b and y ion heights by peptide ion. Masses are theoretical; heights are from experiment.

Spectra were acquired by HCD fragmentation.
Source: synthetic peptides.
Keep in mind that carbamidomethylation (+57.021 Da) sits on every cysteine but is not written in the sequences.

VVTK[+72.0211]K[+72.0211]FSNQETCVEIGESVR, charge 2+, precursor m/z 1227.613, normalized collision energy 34
* 175.119 -> 47 y_1
* 547.283 -> 51 y_5
* 660.367 -> 100 y_6
* 789.410 -> 26 y_7
* 888.479 -> 23 y_8
* 1178.078 -> 31 y_19^2
* 1406.716 -> 44 b_11

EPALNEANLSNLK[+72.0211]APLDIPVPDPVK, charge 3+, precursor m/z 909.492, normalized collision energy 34
* 147.113 -> 13 y_1
* 227.103 -> 7 b_2
* 343.234 -> 43 y_3
* 411.224 -> 5 b_4
* 525.267 -> 5 b_5
* 555.314 -> 81 y_5
* 595.345 -> 5 y_11^2
* 725.346 -> 9 b_7
* 751.435 -> 87 y_7
* 839.389 -> 14 b_8
* 864.519 -> 17 y_8
* 952.473 -> 7 b_9
* 979.546 -> 20 y_9
* 988.520 -> 6 b_18^2
* 1039.505 -> 17 b_10
* 1092.630 -> 7 y_10
* 1153.548 -> 10 b_11
* 1189.683 -> 100 y_11
* 1260.720 -> 39 y_12
* 1266.632 -> 16 b_12
* 1460.836 -> 9 y_13
* 1537.786 -> 5 b_14

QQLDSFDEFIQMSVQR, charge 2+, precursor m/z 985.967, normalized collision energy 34
* 175.119 -> 94 y_1
* 257.124 -> 50 b_2
* 303.178 -> 27 y_2
* 370.208 -> 11 b_3
* 402.246 -> 13 y_3
* 489.278 -> 69 y_4
* 620.318 -> 56 y_5
* 748.377 -> 96 y_6
* 861.461 -> 62 y_7
* 1008.530 -> 65 y_8
* 1137.572 -> 100 y_9
* 1252.599 -> 78 y_10
* 1399.667 -> 58 y_11
* 1486.699 -> 71 y_12
* 1601.726 -> 61 y_13
* 1714.811 -> 36 y_14

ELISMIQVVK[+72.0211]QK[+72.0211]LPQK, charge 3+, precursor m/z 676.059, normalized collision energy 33
* 147.113 -> 22 y_1
* 243.134 -> 27 b_2
* 243.158 -> 2 y_4^2
* 275.171 -> 4 y_2
* 356.218 -> 5 b_3
* 372.224 -> 100 y_3
* 485.308 -> 24 y_4
* 507.303 -> 6 y_7^2
* 556.837 -> 3 y_8^2
* 574.291 -> 12 b_5
* 685.424 -> 24 y_5
* 687.375 -> 5 b_6
* 813.483 -> 34 y_6
* 815.433 -> 5 b_7
* 914.502 -> 7 b_8
* 1013.599 -> 48 y_7
* 1112.667 -> 32 y_8
* 1211.736 -> 11 y_9
* 1339.794 -> 5 y_10

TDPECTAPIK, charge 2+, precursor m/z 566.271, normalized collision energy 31
* 147.113 -> 46 y_1
* 217.082 -> 19 b_2
* 260.197 -> 4 y_2
* 265.171 -> 1 y_5^2
* 345.186 -> 4 y_6^2
* 357.250 -> 19 y_3
* 428.287 -> 7 y_4
* 443.177 -> 1 b_4
* 458.234 -> 100 y_8^2
* 529.334 -> 8 y_5
* 689.365 -> 20 y_6
* 818.408 -> 15 y_7
* 915.460 -> 29 y_8
* 1030.487 -> 1 y_9

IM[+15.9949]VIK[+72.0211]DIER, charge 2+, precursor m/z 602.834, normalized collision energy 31
* 175.119 -> 27 y_1
* 261.127 -> 55 b_2
* 304.162 -> 6 y_2
* 360.195 -> 33 b_3
* 366.698 -> 2 y_5^2
* 417.246 -> 17 y_3
* 423.240 -> 4 y_6^2
* 472.774 -> 2 y_7^2
* 473.279 -> 4 b_4
* 532.273 -> 17 y_4
* 546.292 -> 6 y_8^2
* 732.389 -> 52 y_5
* 788.422 -> 1 b_6
* 845.473 -> 49 y_6
* 944.541 -> 100 y_7
* 1091.577 -> 5 y_8